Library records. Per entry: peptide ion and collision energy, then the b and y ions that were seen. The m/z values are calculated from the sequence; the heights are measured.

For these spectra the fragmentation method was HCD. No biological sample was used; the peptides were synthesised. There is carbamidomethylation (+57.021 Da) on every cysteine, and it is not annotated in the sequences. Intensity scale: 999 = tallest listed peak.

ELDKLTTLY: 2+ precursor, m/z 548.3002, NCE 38
```text
182.081   999 [y1]
243.134   42 [b2]
295.165   165 [y2]
358.161   24 [b3]
486.256   66 [b4]
497.261   20 [y4]
599.340   125 [b5]
610.345   18 [y5]
700.388   49 [b6]
801.435   56 [b7]
853.467   25 [y7]
914.519   5 [b8]
```

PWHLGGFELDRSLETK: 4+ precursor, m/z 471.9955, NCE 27
```text
147.113   227 [y1]
211.103   76 [b3^2]
248.160   670 [y2]
267.645   123 [b4^2]
284.139   37 [b2]
296.156   209 [b5^2]
324.666   86 [b6^2]
364.196   84 [y9^3]
367.214   73 [y6^2]
377.203   33 [y3]
398.200   81 [b7^2]
413.219   42 [y10^3]
421.198   615 [b3]
424.727   40 [y7^2]
462.722   207 [b8^2]
465.898   94 [b12^3]
481.269   314 [y8^2]
488.928   130 [y13^3]
503.593   63 [b13^3]
534.282   36 [b4]
534.614   121 [y14^3]
545.791   496 [y9^2]
546.607   339 [b14^3]
591.304   169 [b5]
596.641   369 [y15^3]
619.325   111 [y10^2]
647.836   480 [y11^2]
648.325   387 [b6]
676.346   999 [y12^2]
698.344   120 [b12^2]
732.888   200 [y13^2]
754.886   224 [b13^2]
795.394   73 [b7]
801.418   38 [y14^2]
819.407   198 [b14^2]
924.436   41 [b8]
```

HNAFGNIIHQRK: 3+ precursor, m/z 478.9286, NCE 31
```text
147.113   262 [y1]
252.109   236 [b2]
284.669   245 [y4^2]
303.214   53 [y2]
321.143   34 [b6^2]
323.146   89 [b3]
341.211   116 [y5^2]
377.685   26 [b7^2]
397.753   40 [y6^2]
431.272   203 [y3]
434.227   21 [b8^2]
470.215   106 [b4]
483.286   68 [y8^2]
502.757   29 [b9^2]
527.236   77 [b5]
556.820   129 [y9^2]
568.331   999 [y4]
592.338   272 [y10^2]
641.279   581 [b6]
649.360   376 [y11^2]
681.415   392 [y5]
754.363   344 [b7]
794.500   44 [y6]
867.447   69 [b8]
908.542   20 [y7]
965.564   86 [y8]
1112.632   25 [y9]
```

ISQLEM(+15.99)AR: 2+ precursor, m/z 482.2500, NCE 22
```text
175.119   57 [y1]
201.123   481 [b2]
246.156   87 [y2]
261.621   23 [y4^2]
318.163   8 [y5^2]
329.182   310 [b3]
382.192   999 [y6^2]
393.191   179 [y3]
425.708   742 [y7^2]
442.266   158 [b4]
522.234   749 [y4]
571.309   78 [b5]
635.318   915 [y5]
718.344   12 [b6]
763.377   572 [y6]
789.381   11 [b7]
850.409   663 [y7]
```

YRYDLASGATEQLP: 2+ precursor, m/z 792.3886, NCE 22
```text
116.071   197 [y1]
229.155   134 [y2]
320.172   13 [b2]
357.213   19 [y3]
483.235   4 [b3]
486.256   6 [y4]
499.241   8 [b9^2]
549.764   35 [b10^2]
587.304   12 [y5]
598.262   16 [b4]
614.286   87 [b11^2]
678.315   750 [b12^2]
711.346   37 [b5]
715.362   7 [y7]
734.857   999 [b13^2]
782.383   75 [b6]
802.394   10 [y8]
869.415   37 [b7]
873.431   8 [y9]
926.437   13 [b8]
997.474   79 [b9]
1098.521   54 [b10]
1227.564   61 [b11]
1355.623   144 [b12]
1468.707   129 [b13]
```

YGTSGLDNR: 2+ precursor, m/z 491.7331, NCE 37
```text
175.119   411 [y1]
221.092   155 [b2]
289.162   999 [y2]
322.140   72 [b3]
404.189   109 [y3]
574.294   277 [y5]
661.326   373 [y6]
762.374   80 [y7]
819.396   143 [y8]
```

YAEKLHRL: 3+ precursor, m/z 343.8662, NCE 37
```text
132.102   9 [y1]
213.135   56 [y3^2]
269.677   17 [y4^2]
288.203   204 [y2]
333.724   41 [y5^2]
398.245   7 [y6^2]
425.262   999 [y3]
433.764   7 [y7^2]
538.346   675 [y4]
666.441   197 [y5]
795.484   26 [y6]
```

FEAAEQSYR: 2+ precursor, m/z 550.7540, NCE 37
```text
175.119   148 [y1]
277.118   440 [b2]
338.182   58 [y2]
348.155   103 [b3]
419.193   10 [b4]
425.214   110 [y3]
553.273   255 [y4]
682.315   254 [y5]
753.353   361 [y6]
824.390   999 [y7]
953.432   208 [y8]
```